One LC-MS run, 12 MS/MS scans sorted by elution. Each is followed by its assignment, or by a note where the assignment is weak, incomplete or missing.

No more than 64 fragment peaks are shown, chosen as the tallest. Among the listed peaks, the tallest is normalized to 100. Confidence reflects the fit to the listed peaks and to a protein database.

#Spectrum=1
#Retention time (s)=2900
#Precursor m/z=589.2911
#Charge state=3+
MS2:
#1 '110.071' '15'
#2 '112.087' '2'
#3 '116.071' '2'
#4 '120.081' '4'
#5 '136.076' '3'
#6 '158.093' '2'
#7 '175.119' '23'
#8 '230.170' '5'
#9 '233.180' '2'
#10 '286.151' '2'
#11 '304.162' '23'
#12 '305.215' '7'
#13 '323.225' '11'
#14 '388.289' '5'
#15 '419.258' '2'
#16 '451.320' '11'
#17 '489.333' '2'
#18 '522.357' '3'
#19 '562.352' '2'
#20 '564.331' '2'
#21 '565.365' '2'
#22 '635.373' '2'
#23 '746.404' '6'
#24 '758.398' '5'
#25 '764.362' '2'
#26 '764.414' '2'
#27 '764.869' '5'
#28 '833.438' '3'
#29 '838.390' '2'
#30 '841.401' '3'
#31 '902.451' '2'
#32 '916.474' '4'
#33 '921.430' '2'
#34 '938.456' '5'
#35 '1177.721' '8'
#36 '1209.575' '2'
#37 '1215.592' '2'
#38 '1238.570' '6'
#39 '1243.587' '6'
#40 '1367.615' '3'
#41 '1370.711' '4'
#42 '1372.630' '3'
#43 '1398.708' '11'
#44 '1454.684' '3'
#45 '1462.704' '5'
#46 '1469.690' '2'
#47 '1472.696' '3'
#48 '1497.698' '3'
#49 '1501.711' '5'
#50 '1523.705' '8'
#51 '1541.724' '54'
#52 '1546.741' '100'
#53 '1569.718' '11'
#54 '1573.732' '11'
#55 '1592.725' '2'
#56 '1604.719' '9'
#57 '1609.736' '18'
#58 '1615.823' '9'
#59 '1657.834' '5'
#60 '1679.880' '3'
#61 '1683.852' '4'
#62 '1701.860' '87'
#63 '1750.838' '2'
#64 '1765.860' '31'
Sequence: [TMTpro]-TGTAEM[Oxidation]SSILEER with a sodium ion in place of a proton (+21.982 Da); the site is not settled
Estimated probability: 40%
Not ruled out: -
Neutral mass: 1764.851 Da
Matched peaks:
mz,ion
112.087,imm(R-17)
158.093,y1-17
175.119,y1
286.151,y2-18
304.162,y2
305.215,intact tag
564.331,b3
635.373,b4
746.404,y6
833.438,y7
916.474,y8-64
1398.708,b11-64
1462.704,b11
1573.732,b12-18
1765.860,precursor

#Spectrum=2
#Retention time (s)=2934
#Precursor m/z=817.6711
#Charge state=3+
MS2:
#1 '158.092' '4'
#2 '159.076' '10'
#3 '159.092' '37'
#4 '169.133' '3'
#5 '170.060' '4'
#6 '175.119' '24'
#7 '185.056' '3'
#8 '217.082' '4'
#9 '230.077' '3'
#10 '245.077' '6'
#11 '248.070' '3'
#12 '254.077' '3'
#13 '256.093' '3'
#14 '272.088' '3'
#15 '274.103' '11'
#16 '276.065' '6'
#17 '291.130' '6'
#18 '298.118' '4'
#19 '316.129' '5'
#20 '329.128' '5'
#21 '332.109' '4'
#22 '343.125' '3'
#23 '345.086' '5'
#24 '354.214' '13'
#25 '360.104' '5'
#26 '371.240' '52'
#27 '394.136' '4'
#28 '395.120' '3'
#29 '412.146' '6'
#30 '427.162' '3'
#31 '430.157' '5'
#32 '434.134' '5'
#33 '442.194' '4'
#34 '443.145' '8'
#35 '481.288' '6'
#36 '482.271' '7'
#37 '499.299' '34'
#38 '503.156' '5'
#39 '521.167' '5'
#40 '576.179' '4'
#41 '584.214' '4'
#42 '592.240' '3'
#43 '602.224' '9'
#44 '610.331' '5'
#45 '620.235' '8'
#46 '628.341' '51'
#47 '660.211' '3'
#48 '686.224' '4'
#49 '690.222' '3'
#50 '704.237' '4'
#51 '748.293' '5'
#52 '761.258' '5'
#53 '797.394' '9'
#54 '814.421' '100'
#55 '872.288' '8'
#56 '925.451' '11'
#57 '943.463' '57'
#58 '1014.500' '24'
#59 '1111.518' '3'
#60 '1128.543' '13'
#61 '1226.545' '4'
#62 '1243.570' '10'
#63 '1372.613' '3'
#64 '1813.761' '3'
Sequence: SADC[Carbamidomethyl]SVQTDDEDNAEWEQPVR
Estimated probability: 99%
Not ruled out: -
Chemical formula: C98H147N29O43S
Monoisotopic mass: 2449.9928 Da
Mass error: -0.6 ppm
Protein: Protein bassoon (Bsn, O88778)
Neutral mass: 2449.991 Da
Matched peaks:
mz,ion
158.092,y1-17
159.076,b2
159.092,imm(W)
175.119,y1
217.082,internal TD
230.077,internal DN
245.077,internal DE
248.070,internal C[Carbamidomethyl]S
256.093,b3-18
274.103,b3
276.065,internal DC[Carbamidomethyl]
298.118,internal EW-18
316.129,internal EW
332.109,internal TDD
354.214,y3-17
360.104,internal DDE
371.240,y3
430.157,internal EDNA
434.134,b4
481.288,y4-18
482.271,y4-17
499.299,y4
503.156,b5-18
521.167,b5
592.240,a6
602.224,b6-18
610.331,y5-18
620.235,b6
628.341,y5
748.293,b7
797.394,y6-17
814.421,y6
925.451,y7-18
943.463,y7
1014.500,y8
1111.518,y9-17
1128.543,y9
1226.545,y10-17
1243.570,y10
1372.613,y11
1813.761,y15-18

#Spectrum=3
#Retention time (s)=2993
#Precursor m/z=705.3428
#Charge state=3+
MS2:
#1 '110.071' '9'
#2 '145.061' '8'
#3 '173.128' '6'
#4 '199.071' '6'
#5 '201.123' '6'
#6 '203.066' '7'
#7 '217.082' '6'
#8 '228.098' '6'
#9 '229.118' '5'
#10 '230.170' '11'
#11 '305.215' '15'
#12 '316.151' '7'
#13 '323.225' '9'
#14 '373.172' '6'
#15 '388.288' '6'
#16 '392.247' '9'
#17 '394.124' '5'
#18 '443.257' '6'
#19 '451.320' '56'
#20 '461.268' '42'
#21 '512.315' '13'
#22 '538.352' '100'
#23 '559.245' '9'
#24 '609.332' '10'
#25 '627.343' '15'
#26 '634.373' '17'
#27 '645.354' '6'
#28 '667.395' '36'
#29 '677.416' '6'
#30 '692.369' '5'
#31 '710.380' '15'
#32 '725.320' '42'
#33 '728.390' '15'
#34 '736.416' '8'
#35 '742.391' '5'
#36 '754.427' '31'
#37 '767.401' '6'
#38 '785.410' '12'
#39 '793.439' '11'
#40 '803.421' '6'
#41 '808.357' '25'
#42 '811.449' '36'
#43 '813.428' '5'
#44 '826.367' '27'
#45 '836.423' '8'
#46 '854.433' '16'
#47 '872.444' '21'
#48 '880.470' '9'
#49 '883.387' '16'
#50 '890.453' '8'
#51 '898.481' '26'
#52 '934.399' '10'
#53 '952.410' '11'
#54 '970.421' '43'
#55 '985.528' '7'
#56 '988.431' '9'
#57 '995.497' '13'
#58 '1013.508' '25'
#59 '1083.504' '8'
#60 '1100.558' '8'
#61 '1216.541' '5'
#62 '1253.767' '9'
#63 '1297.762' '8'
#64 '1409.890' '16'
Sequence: [TMTpro]-SS[Phospho]PSTGSLDSGSESK[TMTpro]
Estimated probability: 98%
Not ruled out: -
Chemical formula: C71[13C]14H143N18[15N]4O37P
Monoisotopic mass: 2113.0073 Da
Mass error: -0.4 ppm
Protein: Arf-GAP with coiled-coil, ANK repeat and PH domain-containing protein 2 (Acap2, Q5FVC7)
Neutral mass: 2113.007 Da
Matched peaks:
mz,ion
145.061,internal GS
173.128,internal SL-28
199.071,internal SE-18
201.123,internal SL
203.066,internal DS
217.082,internal SE
229.118,internal LD
305.215,intact tag
316.151,internal SLD
373.172,internal GSLD
392.247,b1
451.320,y1
461.268,b2-98
538.352,y2
559.245,b2
645.354,b4-98
667.395,y3
725.320,b4-18
736.416,y4-18
754.427,y4
793.439,y5-18
803.421,b6-98
811.449,y5
826.367,b5-18
880.470,y6-18
883.387,b6-18
890.453,b7-98
898.481,y6
970.421,b7-18
988.431,b7
995.497,y7-18
1013.508,y7
1083.504,b8-18
1216.541,b9

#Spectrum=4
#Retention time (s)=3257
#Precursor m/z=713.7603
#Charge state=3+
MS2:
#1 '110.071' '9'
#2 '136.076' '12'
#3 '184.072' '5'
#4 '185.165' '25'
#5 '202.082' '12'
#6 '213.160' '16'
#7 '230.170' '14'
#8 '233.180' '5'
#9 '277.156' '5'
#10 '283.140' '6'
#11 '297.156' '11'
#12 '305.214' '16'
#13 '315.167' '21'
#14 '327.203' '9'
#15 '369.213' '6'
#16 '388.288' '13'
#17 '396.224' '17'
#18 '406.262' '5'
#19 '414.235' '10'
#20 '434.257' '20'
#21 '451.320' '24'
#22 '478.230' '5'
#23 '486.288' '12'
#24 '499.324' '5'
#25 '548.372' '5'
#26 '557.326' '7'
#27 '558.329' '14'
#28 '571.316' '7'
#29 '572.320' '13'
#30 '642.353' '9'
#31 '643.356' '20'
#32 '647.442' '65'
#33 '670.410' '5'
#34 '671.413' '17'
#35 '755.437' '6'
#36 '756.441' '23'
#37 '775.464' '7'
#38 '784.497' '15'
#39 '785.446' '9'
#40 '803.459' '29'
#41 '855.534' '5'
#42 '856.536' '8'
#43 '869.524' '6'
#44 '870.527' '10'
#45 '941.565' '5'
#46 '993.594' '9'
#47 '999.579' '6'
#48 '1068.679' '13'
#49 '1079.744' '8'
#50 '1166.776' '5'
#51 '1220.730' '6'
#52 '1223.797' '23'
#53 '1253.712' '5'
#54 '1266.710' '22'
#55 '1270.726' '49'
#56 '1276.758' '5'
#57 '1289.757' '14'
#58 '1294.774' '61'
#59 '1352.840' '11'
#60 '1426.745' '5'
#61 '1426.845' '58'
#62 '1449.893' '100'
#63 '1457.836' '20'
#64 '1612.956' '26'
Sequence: LVNSLYPEGSK[TMTpro]PVK[TMTpro]
Estimated probability: 99%
Not ruled out: -
Chemical formula: C86[13C]14H165N19[15N]4O27
Monoisotopic mass: 2138.2596 Da
Mass error: -0.3 ppm
Neutral mass: 2138.259 Da
Matched peaks:
mz,ion
136.076,imm(Y)
185.165,a2
213.160,b2
297.156,internal NSL-18
305.214,intact tag
315.167,internal NSL
327.203,b3
396.224,b4-18
414.235,b4
451.320,y1
478.230,internal NSLY
647.442,y3
803.459,internal PEGSK[TMTpro]
1079.744,y4
1166.776,y5
1223.797,y6
1352.840,y7
1449.893,y8
1612.956,y9

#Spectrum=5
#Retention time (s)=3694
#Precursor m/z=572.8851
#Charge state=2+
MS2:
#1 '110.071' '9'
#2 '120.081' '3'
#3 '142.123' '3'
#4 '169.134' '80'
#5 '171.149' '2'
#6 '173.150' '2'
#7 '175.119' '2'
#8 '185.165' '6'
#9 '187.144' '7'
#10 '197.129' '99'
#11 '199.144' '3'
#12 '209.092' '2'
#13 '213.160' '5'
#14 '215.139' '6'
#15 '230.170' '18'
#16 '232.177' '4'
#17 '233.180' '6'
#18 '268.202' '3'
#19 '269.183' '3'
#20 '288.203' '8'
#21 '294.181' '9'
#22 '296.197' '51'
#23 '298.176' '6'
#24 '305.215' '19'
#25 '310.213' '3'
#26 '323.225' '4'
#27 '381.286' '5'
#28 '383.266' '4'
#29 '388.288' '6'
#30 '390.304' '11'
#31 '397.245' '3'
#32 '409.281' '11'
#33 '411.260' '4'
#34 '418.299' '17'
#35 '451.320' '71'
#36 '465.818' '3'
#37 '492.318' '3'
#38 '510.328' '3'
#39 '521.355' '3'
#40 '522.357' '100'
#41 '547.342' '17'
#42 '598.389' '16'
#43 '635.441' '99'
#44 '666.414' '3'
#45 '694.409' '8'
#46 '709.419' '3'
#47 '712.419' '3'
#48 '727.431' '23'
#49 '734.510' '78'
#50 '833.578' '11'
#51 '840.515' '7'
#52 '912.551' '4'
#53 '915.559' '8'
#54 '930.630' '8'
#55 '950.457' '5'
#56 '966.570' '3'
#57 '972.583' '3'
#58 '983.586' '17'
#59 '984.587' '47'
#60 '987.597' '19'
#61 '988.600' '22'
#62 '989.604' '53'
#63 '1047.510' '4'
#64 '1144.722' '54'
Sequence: LTPVVLAK[TMTpro]
Estimated probability: 99%
Not ruled out: -
Chemical formula: C48[13C]7H98N10[15N]2O13
Monoisotopic mass: 1143.7552 Da
Mass error: +0.4 ppm
Protein: Dynactin subunit 2 (Dctn2, Q6AYH5)
Neutral mass: 1143.756 Da
Matched peaks:
mz,ion
171.149,internal VV-28
185.165,internal VL-28
187.144,a2
197.129,b2-18
199.144,internal VV
213.160,internal VL
215.139,b2
294.181,b3-18
296.197,internal PVV
298.176,internal TPV
305.215,intact tag
383.266,a4
397.245,internal TPVV
409.281,internal PVVL
411.260,b4
451.320,y1
465.818,y6^2+
492.318,b5-18
510.328,b5
522.357,y2
635.441,y3
734.510,y4
833.578,y5
930.630,y6

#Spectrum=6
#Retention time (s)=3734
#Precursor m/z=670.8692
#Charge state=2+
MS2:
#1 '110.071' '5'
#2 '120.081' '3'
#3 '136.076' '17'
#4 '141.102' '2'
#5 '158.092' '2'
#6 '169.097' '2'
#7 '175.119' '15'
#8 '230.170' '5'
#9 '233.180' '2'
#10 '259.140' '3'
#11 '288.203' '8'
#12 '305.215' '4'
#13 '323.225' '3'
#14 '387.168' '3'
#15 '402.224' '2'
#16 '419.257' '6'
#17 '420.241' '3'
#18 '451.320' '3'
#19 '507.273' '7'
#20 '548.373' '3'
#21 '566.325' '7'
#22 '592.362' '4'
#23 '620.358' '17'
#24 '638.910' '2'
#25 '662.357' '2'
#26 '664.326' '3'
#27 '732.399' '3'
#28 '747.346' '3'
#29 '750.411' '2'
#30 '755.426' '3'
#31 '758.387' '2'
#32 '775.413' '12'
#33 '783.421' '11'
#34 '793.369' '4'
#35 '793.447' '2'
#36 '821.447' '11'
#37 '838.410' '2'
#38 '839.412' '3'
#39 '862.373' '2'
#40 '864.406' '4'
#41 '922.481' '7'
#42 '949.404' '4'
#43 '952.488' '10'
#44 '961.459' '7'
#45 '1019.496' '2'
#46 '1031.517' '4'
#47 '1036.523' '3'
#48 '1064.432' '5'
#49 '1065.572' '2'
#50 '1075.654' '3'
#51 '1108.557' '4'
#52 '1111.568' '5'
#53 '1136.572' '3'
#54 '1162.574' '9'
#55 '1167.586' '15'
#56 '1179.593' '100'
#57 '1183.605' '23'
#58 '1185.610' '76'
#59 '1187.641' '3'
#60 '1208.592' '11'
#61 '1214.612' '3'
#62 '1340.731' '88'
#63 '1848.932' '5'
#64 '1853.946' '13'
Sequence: [TMTpro]-NFPSAMITR
Estimated probability: 90%
Not ruled out: -
Chemical formula: C53[13C]7H98N14[15N]2O16S
Monoisotopic mass: 1339.7243 Da
Mass error: -0.3 ppm
Protein: Succinate-semialdehyde dehydrogenase, mitochondrial (Aldh5a1, P51650)
Neutral mass: 1339.724 Da
Cleavage: one end was not made by the enzyme
Matched peaks:
mz,ion
120.081,imm(F)
158.092,y1-17
175.119,y1
259.140,y2-17
305.215,intact tag
419.257,b1
566.325,b2
662.357,precursor-17^2+
732.399,b4-18
750.411,b4
758.387,y7-17
775.413,y7
793.447,a5
821.447,b5
922.481,y8
952.488,b6
1065.572,b7
1340.731,precursor

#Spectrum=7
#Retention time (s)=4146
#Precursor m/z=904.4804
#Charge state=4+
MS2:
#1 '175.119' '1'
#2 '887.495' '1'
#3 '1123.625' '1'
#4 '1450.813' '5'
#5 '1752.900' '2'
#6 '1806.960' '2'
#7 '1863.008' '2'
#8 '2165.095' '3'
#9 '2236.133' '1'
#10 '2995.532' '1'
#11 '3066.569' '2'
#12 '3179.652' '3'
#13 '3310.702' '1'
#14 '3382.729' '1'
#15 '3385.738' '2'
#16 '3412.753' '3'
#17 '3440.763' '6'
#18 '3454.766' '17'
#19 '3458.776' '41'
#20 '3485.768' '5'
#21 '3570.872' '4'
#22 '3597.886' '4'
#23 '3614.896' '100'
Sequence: no reliable match
Neutral mass: 3613.892 Da

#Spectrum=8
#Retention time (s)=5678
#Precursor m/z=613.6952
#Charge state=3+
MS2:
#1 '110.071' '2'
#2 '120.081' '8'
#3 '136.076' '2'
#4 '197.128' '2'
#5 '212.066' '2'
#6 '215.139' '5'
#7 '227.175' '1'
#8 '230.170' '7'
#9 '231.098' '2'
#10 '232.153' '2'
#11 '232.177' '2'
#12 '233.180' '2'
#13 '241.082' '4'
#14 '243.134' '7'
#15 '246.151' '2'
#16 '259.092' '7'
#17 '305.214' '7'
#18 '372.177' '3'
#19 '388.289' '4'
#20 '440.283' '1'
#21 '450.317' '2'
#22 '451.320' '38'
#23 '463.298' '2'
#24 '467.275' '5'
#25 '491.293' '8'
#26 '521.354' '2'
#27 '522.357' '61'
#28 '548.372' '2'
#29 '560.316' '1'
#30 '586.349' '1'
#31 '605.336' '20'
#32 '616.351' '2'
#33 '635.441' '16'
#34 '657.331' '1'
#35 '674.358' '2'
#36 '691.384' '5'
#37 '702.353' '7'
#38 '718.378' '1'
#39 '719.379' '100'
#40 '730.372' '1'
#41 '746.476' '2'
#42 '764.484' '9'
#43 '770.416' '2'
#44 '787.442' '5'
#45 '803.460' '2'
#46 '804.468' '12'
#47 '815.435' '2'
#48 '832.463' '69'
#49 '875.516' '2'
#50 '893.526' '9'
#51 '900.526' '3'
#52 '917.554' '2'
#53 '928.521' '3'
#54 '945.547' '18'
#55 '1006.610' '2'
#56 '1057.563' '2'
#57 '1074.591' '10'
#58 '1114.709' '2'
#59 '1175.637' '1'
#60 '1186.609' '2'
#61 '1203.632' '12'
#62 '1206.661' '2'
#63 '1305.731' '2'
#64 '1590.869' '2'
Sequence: [TMTpro]-WNNLLEEIAK[TMTpro] as its M+1 isotope
Estimated probability: 99%
Not ruled out: -
Chemical formula: C72[13C]14H138N16[15N]4O23
Monoisotopic mass: 1837.0595 Da
Neutral mass: 1838.064 Da (M+1 peak)
Matched peaks:
mz,ion
215.139,internal LE-28
227.175,internal LL
231.098,internal EE-28
241.082,internal EE-18
243.134,internal LE
259.092,internal EE
305.214,intact tag
372.177,internal LEE
451.320,y1
463.298,a1
491.293,b1
522.357,y2
605.336,b2
635.441,y3
691.384,a3
702.353,b3-17
719.379,b3
746.476,y4-18
764.484,y4
804.468,a4
815.435,b4-17
832.463,b4
875.516,y5-18
893.526,y5
917.554,a5
928.521,b5-17
945.547,b5
1006.610,y6
1057.563,b6-17
1074.591,b6
1175.637,a7
1186.609,b7-17
1203.632,b7

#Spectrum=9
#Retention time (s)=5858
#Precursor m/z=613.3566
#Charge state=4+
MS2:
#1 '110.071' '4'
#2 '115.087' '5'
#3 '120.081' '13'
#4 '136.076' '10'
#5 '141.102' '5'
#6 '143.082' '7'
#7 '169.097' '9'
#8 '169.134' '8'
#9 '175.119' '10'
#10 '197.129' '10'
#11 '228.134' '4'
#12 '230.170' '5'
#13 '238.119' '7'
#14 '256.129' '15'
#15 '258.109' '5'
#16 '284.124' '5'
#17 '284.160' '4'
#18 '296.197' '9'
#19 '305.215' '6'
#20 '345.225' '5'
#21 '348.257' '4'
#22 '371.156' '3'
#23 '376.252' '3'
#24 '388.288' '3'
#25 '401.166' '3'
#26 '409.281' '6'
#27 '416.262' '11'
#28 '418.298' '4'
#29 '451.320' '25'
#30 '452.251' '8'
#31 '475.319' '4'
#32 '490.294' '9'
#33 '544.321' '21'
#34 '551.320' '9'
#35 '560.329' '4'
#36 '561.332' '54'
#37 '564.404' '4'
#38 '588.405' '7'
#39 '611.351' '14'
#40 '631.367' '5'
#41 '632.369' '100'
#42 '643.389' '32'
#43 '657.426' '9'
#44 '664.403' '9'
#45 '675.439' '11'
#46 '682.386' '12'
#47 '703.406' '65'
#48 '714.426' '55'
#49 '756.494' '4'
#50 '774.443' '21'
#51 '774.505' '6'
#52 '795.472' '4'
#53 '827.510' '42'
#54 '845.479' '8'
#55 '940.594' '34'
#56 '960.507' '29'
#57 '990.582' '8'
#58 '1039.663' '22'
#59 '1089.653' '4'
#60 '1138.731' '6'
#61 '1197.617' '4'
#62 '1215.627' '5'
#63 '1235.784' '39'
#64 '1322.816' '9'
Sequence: [TMTpro]-IGLSVSEVITGYEIAC[Carbamidomethyl]K[TMTpro] as its M+3 isotope
Estimated probability: 90%
Not ruled out: -
Chemical formula: C97[13C]14H185N21[15N]4O33S
Monoisotopic mass: 2446.3638 Da
Protein: T-complex protein 1 subunit theta (Cct8, D4ACB8)
Neutral mass: 2449.397 Da (M+3 peak)
Matched peaks:
mz,ion
136.076,imm(Y)
305.215,intact tag
418.298,b1
451.320,y1
475.319,b2
588.405,b3
611.351,y2
657.426,b4-18
675.439,b4
682.386,y3
756.494,b5-18
774.505,b5
795.472,y4
990.582,b7
1089.653,b8

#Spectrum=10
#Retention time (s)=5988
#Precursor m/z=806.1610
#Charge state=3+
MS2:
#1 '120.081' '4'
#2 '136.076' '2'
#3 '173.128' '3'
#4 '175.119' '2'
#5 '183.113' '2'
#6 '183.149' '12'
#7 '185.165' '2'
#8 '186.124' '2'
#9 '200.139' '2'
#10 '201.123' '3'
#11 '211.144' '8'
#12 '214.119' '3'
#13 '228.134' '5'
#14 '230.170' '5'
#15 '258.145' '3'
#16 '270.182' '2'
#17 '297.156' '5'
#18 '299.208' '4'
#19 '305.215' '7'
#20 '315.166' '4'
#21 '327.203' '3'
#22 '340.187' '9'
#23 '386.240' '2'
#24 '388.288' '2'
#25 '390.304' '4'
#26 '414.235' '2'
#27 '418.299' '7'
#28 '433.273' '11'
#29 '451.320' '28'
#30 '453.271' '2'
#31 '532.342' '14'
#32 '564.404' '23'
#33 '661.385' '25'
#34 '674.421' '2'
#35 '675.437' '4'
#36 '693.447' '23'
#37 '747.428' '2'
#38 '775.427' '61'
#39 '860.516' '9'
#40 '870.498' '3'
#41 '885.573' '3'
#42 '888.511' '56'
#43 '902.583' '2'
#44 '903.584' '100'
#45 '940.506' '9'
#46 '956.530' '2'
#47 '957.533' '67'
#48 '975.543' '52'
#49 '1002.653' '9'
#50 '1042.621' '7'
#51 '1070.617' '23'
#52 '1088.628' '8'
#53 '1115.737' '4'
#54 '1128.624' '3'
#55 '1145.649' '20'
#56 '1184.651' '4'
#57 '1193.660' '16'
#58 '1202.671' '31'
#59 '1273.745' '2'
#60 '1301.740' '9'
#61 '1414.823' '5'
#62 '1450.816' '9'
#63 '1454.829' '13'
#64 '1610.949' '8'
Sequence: [TMTpro]-QVENISIGGVLVPLELK[TMTpro]
Estimated probability: 99%
Not ruled out: -
Chemical formula: C98[13C]14H192N22[15N]4O31
Monoisotopic mass: 2415.4598 Da
Mass error: +0.6 ppm
Neutral mass: 2415.461 Da
Cleavage: one end was not made by the enzyme
Matched peaks:
mz,ion
173.128,internal IS-28
183.113,internal IS-18
183.149,internal PL-28
200.139,internal NI-28
201.123,internal IS
211.144,internal PL
214.119,internal GGV
228.134,internal NI
258.145,internal SIG
270.182,internal GVL
297.156,internal NIS-18
305.215,intact tag
315.166,internal NIS
327.203,internal IGGV
340.187,internal PLE
433.273,b1
451.320,y1
453.271,internal PLEL
532.342,b2
564.404,y2
661.385,b3
675.437,y3-18
693.447,y3
747.428,a4
775.427,b4
860.516,a5
870.498,b5-18
885.573,y5-18
888.511,b5
903.584,y5
957.533,b6-18
975.543,b6
1002.653,y6
1070.617,b7-18
1088.628,b7
1115.737,y7
1128.624,b8-17
1145.649,b8
1184.651,b9-18
1202.671,b9
1273.745,a10
1301.740,b10
1414.823,b11
1610.949,b13

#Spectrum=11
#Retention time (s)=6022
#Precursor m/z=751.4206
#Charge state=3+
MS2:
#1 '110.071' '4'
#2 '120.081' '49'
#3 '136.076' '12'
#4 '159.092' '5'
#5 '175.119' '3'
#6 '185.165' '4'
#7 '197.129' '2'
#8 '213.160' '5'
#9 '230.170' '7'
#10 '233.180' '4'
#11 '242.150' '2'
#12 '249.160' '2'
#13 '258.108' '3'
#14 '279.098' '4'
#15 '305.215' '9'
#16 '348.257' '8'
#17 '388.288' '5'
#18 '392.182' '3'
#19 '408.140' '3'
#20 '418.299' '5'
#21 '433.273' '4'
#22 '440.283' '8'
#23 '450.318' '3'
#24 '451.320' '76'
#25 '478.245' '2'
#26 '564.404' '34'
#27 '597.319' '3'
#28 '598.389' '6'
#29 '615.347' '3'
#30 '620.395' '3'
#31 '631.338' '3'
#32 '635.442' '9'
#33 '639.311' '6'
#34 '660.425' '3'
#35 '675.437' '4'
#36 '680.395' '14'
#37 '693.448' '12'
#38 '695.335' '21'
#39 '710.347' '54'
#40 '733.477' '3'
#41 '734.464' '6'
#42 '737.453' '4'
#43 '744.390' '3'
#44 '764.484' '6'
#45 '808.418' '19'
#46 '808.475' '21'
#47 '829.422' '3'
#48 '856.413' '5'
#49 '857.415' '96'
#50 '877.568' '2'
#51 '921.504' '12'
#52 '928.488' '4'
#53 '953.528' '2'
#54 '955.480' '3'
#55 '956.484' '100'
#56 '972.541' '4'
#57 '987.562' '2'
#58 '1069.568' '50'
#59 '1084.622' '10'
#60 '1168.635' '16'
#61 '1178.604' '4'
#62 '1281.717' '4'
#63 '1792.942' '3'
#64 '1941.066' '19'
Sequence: [TMTpro]-GM[Dioxidation]GGAFVLVLYDEIK[TMTpro]
Estimated probability: 85%
Not ruled out: -
Chemical formula: C91[13C]14H168N18[15N]4O29S
Monoisotopic mass: 2251.2419 Da
Mass error: -0.9 ppm
Neutral mass: 2251.240 Da
Matched peaks:
mz,ion
120.081,imm(F)
136.076,imm(Y)
185.165,internal VL-28
213.160,internal VL
279.098,internal YD
305.215,intact tag
392.182,internal LYD
408.140,internal YDE
451.320,y1
564.404,y2
639.311,b4
675.437,y3-18
693.448,y3
710.347,b5
808.475,y4
829.422,a6
857.415,b6
928.488,a7
953.528,y5-18
956.484,b7
1069.568,b8
1084.622,y6
1168.635,b9
1281.717,b10

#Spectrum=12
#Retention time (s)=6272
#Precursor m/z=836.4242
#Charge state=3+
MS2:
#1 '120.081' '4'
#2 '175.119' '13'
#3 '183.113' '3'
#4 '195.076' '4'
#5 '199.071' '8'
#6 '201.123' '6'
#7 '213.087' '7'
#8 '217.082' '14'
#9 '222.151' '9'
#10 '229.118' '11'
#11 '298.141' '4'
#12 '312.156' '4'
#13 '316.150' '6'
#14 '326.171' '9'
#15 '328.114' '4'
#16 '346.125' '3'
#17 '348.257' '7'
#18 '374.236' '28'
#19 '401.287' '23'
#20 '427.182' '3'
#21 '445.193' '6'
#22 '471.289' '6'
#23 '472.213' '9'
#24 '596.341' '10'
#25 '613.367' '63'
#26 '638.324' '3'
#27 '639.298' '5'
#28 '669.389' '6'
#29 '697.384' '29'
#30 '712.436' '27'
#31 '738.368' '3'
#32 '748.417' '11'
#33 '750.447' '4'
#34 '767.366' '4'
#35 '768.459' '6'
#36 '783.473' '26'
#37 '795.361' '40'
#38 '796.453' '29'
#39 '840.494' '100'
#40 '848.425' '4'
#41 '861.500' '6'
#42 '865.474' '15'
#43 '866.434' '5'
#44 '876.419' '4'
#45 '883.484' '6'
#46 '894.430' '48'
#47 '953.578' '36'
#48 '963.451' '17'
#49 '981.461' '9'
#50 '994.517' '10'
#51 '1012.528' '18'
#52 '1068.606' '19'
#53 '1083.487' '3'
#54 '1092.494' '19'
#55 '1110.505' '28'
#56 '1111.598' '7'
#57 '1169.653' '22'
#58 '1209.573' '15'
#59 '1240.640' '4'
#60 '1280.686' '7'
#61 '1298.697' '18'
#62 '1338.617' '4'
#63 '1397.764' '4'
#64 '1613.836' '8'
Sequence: [TMTpro]-S[Phospho]PPEVSEVETDLGAVPDLLR
Estimated probability: 99%
Not ruled out: -
Chemical formula: C100[13C]7H177N24[15N]2O40P
Monoisotopic mass: 2506.2529 Da
Mass error: -0.8 ppm
Neutral mass: 2506.251 Da
Matched peaks:
mz,ion
175.119,y1
199.071,internal SE-18
201.123,internal EV-28
213.087,internal PD
217.082,internal SE
229.118,internal EV
298.141,internal EVS-18
312.156,internal VPD
316.150,internal EVS
326.171,internal PEV
328.114,internal ETD-18
346.125,internal ETD
401.287,y3
445.193,internal EVSE
471.289,b2-98
472.213,b1
596.341,y5-17
613.367,y5
638.324,a3
639.298,internal PPEVSE
697.384,b4-98
712.436,y6
767.366,a4
783.473,y7
795.361,b4
796.453,b5-98
840.494,y8
866.434,a5
876.419,b5-18
883.484,b6-98
894.430,b5
953.578,y9
963.451,b6-18
981.461,b6
1012.528,b7-98
1068.606,y10
1092.494,b7-18
1110.505,b7
1111.598,b8-98
1169.653,y11
1209.573,b8
1240.640,b9-98
1280.686,y12-18
1298.697,y12
1338.617,b9
1397.764,y13
1613.836,y15

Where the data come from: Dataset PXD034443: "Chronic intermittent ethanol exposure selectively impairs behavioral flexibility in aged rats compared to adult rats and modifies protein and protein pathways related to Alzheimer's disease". The biological source of the sample is Rattus norvegicus. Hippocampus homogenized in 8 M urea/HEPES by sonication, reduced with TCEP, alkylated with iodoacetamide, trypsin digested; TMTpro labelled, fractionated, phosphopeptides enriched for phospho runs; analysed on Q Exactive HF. Experimental condition: material: hippocampus; time: young adult (8 weeks old at start); tmt mix: ethanol gavage and water gavage rats; fraction: 10. The digestion used trypsin. What were the spectra measured on? Q Exactive HF.